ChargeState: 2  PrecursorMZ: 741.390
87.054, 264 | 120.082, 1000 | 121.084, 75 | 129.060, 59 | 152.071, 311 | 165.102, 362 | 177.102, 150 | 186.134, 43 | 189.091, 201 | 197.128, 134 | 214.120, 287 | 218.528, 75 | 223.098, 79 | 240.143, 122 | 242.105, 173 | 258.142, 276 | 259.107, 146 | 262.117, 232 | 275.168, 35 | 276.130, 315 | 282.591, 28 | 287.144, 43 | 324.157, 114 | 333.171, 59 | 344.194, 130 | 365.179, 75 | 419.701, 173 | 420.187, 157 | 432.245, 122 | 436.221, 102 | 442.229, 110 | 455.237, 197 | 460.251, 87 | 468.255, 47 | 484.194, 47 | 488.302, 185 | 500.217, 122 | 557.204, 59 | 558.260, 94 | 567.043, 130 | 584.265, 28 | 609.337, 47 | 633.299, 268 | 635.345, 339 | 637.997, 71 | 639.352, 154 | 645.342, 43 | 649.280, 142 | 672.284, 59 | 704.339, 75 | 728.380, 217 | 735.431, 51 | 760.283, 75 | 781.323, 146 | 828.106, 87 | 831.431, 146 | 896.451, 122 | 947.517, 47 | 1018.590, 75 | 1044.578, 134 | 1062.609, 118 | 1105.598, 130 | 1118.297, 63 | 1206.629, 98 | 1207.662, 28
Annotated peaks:
* 120.082 = F immonium
* 635.345 = y5
* 276.130 = b2
* 258.142 = y2-NH3
* 87.054 = N immonium
* 259.107 = b2-NH3
* 649.280 = b6
* 1105.598 = y10
* 1206.629 = y11
* 460.251 = internal NVVF
* 121.084 = F immonium 13C
* 1018.590 = y9
* 947.517 = y8
* 275.168 = y2
Candidate: FQTSANVVFNVQK, probability 99%
Bonds covered: 7 of 12

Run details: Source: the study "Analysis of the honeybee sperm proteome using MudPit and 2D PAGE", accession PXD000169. The biological source of the sample is Apis mellifera. The study catalogues the proteins of honeybee sperm. Sperm was separated from seminal fluid of pooled ejaculates from sexually mature males and analysed by 2D PAGE with LC-MS of spots and by gel-free MudPIT. Recorded for this sample: material: sperm; time: adult male, 2-3 weeks after emergence; method: MudPIT, strong cation exchange then C18, Agilent QTOF. Protein digestion was performed with trypsin.